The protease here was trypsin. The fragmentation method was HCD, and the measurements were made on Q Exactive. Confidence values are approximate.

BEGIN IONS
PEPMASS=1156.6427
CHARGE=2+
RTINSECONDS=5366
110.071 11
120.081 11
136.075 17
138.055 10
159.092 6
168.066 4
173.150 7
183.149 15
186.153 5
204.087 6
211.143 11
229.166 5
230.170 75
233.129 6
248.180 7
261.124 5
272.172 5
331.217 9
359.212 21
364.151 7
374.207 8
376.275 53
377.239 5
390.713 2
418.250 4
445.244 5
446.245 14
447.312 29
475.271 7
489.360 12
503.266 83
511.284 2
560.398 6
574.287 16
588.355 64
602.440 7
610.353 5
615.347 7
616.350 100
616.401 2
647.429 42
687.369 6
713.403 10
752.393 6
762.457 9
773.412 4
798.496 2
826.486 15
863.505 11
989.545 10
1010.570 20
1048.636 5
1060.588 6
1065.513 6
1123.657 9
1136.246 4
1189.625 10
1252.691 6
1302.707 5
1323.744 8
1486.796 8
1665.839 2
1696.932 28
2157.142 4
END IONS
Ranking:
  (tmt)-ESGIPIYAEIFTDSIAK(tmt) (confidence 99%)
Modified residues: a TMT 6/10/11-plex tag on the N-terminus and a TMT 6/10/11-plex tag on K17; Precursor error: -0.4 ppm; Backbone bonds with an ion: 16 of 16; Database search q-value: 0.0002; Residues whose order the peaks leave open: none
Peak assignments: 616.350 b4+, 503.266 b3+, 230.170 tag ion, 588.355 a4+, 376.275 y1+, 647.429 y4+, 447.312 y2+, 1696.932 y13+, 359.212 b1+, 1010.570 y7+, 136.075 Y immonium, 574.287 internal PIYAE, 826.486 b6+, 183.149 internal IP-CO, 446.245 b2+, 863.505 y6+, 211.143 internal IP, 120.081 F immonium, 713.403 b5+, 1189.625 b9+, 989.545 b7+, 762.457 y5+, 331.217 a1+, 1123.657 y8+, 1486.796 y11+, 374.207 internal PIY, 1323.744 y10+, 475.271 a3+, 364.151 internal YAE, 560.398 y3+, 1060.588 b8+, 1252.691 y9+, 687.369 internal PIYAEI, 1302.707 b10+, 445.244 internal PIYA, 418.250 a2+, 1665.839 b13+, 798.496 a6+